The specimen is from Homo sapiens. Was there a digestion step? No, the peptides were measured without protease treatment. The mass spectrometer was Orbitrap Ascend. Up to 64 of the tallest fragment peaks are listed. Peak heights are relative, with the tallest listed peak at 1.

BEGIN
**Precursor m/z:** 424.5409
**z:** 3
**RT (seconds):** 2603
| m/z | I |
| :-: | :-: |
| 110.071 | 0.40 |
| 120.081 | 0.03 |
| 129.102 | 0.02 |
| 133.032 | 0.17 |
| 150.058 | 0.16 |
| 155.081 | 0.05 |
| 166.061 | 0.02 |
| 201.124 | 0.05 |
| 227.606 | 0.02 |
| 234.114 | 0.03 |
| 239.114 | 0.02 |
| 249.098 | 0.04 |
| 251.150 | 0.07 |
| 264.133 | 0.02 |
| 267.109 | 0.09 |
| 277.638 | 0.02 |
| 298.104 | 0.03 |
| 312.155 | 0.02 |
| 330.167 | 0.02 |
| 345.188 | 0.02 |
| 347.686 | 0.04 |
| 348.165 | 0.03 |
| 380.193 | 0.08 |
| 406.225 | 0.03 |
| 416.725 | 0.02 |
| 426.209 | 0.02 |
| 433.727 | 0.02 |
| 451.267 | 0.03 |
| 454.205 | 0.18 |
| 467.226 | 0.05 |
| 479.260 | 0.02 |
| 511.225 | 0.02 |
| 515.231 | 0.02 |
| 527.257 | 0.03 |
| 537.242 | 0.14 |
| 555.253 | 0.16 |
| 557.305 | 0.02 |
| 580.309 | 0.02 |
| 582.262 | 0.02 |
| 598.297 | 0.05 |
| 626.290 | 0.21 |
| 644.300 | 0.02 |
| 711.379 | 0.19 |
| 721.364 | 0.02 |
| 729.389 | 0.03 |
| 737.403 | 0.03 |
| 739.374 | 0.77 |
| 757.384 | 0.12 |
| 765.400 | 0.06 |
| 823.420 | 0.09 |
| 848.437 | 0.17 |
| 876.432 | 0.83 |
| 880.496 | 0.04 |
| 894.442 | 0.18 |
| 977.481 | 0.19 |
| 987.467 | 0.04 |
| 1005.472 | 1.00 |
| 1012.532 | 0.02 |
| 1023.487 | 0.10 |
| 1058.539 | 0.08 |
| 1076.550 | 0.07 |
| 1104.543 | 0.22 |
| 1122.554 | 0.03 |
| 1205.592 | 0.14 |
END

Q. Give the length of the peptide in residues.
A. 11 residues.

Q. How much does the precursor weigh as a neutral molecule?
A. 1270.601 Da, from (m/z − 1.00728) × 3.

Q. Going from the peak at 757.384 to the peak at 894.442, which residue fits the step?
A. The observed gap, 137.058, agrees with the residue mass of histidine (H), 137.059.

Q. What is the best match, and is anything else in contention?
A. EADRTAIHEVM
Confidence: 98%

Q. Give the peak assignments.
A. y1 +M 150.058, y4 +HEV 515.231, b6 644.300, b7 +I 757.384, b8 +H 894.442, b9 +E 1023.487, b10 +V 1122.554, y9-H2O 2+ 527.257, b3-H2O 298.104, b4-H2O 454.205, b4-H2O 2+ 227.606, b5-H2O 555.253, b6-H2O 626.290, b7-H2O 739.374, b8-H2O 876.432, b9-H2O 1005.472, b10-H2O 1104.543, a7 729.389, HE-CO internal 239.114, HE-H2O internal 249.098, IH internal 251.150, HE internal 267.109, IHE internal 380.193, IHEV internal 479.260, immonium H 110.071